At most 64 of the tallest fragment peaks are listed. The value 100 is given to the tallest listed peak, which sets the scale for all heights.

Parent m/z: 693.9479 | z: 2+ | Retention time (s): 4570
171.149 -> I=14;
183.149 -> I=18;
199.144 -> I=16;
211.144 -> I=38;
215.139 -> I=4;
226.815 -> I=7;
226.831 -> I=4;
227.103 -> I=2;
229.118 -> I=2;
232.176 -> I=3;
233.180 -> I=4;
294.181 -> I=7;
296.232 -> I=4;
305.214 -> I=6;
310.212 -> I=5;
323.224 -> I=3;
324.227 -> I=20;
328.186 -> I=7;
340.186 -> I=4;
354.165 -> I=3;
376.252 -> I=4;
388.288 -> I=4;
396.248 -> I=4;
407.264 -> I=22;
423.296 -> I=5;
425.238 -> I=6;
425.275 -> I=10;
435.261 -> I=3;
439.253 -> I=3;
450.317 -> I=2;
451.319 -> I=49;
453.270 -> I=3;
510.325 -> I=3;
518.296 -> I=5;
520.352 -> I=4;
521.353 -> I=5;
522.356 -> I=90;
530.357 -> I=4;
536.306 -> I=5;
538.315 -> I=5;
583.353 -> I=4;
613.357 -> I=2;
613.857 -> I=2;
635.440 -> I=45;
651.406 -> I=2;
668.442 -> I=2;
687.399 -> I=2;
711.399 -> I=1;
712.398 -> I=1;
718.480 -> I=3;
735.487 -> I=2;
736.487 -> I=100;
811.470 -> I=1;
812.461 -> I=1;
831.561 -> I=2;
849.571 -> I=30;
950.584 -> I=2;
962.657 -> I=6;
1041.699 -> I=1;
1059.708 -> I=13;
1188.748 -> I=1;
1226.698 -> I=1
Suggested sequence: VVEPLITLAK(+304.21) - 0.99
Monoisotopic mass: 1385.8818 Da | Precursor error: -0.4 ppm | Backbone bonds with an ion: 8 of 9 | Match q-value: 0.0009 | Order not fixed by the main ion series: none
Ions assigned: 451.319 [y1], 522.356 [y2], 635.440 [y3], 736.487 [y4], 849.571 [y5], 962.657 [y6], 1059.708 [y7], 530.357 [y7++], 1188.748 [y8], 199.144 [b2], 328.186 [b3], 425.238 [b4], 651.406 [b6], 718.480 [y4-H2O], 831.561 [y5-H2O], 1041.699 [y7-H2O], 521.353 [y7-H2O++], 171.149 [a2], 183.149 [int PL-CO], 211.144 [int PL], 215.139 [int IT], 227.103 [int EP], 229.118 [int VE], 324.227 [int PLI], 340.186 [int EPL], 425.275 [int PLIT], 439.253 [int VEPL], 453.270 [int EPLI], 305.214 [cleaved tag]

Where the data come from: The enzyme used for digestion was trypsin. What were the spectra measured on? Orbitrap Fusion Lumos.